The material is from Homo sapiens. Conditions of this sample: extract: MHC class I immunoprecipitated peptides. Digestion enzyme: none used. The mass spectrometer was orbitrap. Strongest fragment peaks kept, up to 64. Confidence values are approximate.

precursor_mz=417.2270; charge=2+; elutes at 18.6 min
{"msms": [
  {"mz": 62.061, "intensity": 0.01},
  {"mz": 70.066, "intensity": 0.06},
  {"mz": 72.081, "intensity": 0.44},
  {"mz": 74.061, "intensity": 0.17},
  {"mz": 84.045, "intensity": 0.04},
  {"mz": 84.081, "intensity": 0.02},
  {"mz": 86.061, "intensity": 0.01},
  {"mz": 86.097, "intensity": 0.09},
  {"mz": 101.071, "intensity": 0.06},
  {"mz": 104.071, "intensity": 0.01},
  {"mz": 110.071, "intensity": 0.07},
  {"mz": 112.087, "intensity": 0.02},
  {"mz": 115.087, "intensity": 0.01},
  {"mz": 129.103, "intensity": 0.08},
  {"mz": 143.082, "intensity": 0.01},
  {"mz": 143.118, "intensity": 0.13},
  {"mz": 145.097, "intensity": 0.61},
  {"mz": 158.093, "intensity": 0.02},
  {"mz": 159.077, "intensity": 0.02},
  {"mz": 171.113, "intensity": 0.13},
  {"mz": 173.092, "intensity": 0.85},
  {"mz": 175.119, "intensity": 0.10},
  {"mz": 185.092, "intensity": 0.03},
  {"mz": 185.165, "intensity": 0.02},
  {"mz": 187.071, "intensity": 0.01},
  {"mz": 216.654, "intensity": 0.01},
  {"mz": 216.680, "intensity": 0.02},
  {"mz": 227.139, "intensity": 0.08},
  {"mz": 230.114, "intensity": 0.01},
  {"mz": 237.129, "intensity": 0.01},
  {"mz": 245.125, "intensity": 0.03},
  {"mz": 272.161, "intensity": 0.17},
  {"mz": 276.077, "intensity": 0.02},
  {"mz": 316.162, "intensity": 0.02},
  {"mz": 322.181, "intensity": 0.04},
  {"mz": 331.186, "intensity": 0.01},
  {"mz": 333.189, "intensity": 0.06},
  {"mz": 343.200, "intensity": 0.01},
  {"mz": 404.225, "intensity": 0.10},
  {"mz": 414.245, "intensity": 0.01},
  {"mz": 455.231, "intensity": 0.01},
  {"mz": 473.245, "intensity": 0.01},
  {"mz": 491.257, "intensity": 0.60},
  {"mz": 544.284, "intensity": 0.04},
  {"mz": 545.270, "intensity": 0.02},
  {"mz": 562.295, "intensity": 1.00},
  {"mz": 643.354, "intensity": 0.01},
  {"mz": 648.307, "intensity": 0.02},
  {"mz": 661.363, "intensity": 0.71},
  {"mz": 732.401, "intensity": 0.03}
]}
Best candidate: TAVASAASR (prob. 99%)
Calculated monoisotopic mass: 832.4403 Da
Error: -1.0 ppm
Species: Homo sapiens
Peaks accounted for: [(562.295, "y6"), (173.092, "b2"), (661.363, "y7"), (145.097, "a2"), (491.257, "y5"), (72.081, "Imm-V"), (74.061, "a1"), (272.161, "b3"), (171.113, "AV internal"), (143.118, "AV-CO internal"), (404.225, "y4"), (175.119, "y1"), (333.189, "y3"), (322.181, "y7-H2O 2+"), (544.284, "y6-H2O"), (245.125, "y2-NH3"), (732.401, "y8"), (112.087, "Imm-R-NH3"), (159.077, "AS internal"), (316.162, "y3-NH3"), (158.093, "y1-NH3"), (545.270, "y6-NH3"), (643.354, "y7-H2O"), (331.186, "y7 2+"), (230.114, "ASA internal"), (473.245, "y5-H2O"), (237.129, "y5-H2O 2+"), (343.200, "b4"), (115.087, "AA-CO internal"), (143.082, "AA internal")]